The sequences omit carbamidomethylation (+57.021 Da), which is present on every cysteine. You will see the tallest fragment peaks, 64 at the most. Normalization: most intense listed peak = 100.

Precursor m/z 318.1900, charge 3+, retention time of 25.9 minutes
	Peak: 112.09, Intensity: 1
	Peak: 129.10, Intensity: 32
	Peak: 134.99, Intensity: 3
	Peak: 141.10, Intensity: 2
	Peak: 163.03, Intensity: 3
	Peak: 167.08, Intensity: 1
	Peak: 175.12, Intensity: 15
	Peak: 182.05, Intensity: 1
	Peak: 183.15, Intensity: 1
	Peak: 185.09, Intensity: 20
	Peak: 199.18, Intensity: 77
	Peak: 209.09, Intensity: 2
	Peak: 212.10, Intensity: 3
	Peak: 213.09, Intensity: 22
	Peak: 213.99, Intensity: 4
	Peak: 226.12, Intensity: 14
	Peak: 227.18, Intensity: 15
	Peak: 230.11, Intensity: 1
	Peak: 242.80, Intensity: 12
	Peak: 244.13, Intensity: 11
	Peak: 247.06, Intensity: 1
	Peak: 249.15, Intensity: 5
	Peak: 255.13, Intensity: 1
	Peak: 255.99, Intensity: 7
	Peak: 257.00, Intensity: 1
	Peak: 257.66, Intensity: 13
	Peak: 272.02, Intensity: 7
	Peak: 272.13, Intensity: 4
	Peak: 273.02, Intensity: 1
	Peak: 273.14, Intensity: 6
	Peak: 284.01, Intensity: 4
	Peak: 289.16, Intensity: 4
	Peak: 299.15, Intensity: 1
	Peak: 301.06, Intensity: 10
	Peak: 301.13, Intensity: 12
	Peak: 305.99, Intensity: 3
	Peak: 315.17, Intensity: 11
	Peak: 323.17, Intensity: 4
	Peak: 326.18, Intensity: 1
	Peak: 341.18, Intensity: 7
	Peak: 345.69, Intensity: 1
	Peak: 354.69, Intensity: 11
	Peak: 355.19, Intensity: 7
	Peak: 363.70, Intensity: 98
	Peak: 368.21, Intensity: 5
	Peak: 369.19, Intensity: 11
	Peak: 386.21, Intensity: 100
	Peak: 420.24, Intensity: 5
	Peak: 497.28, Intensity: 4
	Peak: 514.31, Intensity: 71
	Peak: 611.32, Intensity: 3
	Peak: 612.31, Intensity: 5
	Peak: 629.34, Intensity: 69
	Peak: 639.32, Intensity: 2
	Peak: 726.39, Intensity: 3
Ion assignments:
- y1 +R, 175.12
- y2 +N, 289.16
- y3 +P, 386.21
- y4 +K, 514.31
- y4^2, 257.66
- y5 +D, 629.34
- y5^2, 315.17
- y6 +P, 726.39
- y6^2, 363.70
- y6^3, 242.80
- y7^2 +L, 420.24
- b2 +IL, 227.18
- y2-NH3, 272.13
- y3-H2O, 368.21
- y3-NH3, 369.19
- y4-NH3, 497.28
- y4-NH3^2, 249.15
- y5-H2O, 611.32
- y5-NH3, 612.31
- y6-H2O^2, 354.69
- a2, 199.18
- internal-PD-CO, 185.09
- internal-PN, 212.10
- internal-PD, 213.09
- internal-DK, 244.13
- internal-PDK, 341.18
- Imm-R-NH3, 112.09
Best hit: ILPDKPNR
Confidence in the match: 99%
Mass error: -2.1 ppm
Species: Homo sapiens
Order taken from the database: none

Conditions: The sample was prepared from Homo sapiens. Fragmentation | HCD.